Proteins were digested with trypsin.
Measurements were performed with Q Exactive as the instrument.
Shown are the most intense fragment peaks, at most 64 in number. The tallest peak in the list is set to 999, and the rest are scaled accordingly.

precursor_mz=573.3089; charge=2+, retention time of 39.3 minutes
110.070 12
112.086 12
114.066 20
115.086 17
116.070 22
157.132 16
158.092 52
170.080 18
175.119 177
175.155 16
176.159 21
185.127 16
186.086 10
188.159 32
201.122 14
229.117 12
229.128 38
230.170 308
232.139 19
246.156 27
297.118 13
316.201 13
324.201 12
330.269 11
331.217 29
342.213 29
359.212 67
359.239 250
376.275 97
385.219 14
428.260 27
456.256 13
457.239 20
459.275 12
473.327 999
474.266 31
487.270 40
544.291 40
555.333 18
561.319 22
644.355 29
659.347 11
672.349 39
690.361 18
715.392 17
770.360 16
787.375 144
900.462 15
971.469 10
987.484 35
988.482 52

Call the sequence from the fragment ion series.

The precursor, m/z 573.3089 with charge state 2+, has neutral mass 1144.603 Da.

From a start of water plus a proton (19.018), the y ions read from the C-terminal end:
y1 175.119: +156.101 = R
y2 246.156: +71.037 = A
y3 359.239: +113.083 = L/I
y4 474.266: +115.027 = possibly D
y6 659.347: +185.081 = possibly A + N, or G + Q (order not shown)
From the last y ion to the whole peptide (MH+): 486.26 = possibly A + W, or C(+57.02) + P, or E + Q, after taking off the terminal +229.16 (order not shown)

b series from the N-terminal end, starting value H+ (1.007):
b1 359.212: +358.205 = E with the terminal +229.16
b2 487.270: +128.058 = Q
b3 544.291: +57.021 = G
b4 672.349: +128.058 = Q
b5 787.375: +115.026 = possibly D
b6 900.462: +113.087 = L/I
MH+ less water exceeds the last b ion by 227.14, corresponding to possibly A + R, or L/I + N, or Q + V (order not shown)

So far the sequence reads [TMT6plex]-EQGQ(115.026 Da)LAR, with masses in place of the unread parts. Leu and Ile weigh the same, so both are written L.

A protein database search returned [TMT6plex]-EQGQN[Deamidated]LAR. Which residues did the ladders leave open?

- N[Deamidated]: calculated 115.027, observed 115.026
The whole peptide comes to 1144.604 Da, against 1144.603 measured.

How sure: 99%
Assigned peaks: imm R-NH3 = 112.086; y(1)-NH3 = 158.092; y(1) = 175.119; y(2)-NH3 = 229.128; tag ion = 230.170; y(2) = 246.156; a(1) = 331.217; y(3)-NH3 = 342.213; b(1) = 359.212; y(3) = 359.239; y(4)-H2O = 456.256; y(4)-NH3 = 457.239; a(2) = 459.275; y(4) = 474.266; b(2) = 487.270; b(3) = 544.291; a(4) = 644.355; y(6) = 659.347; b(4) = 672.349; b(5) = 787.375; b(6) = 900.462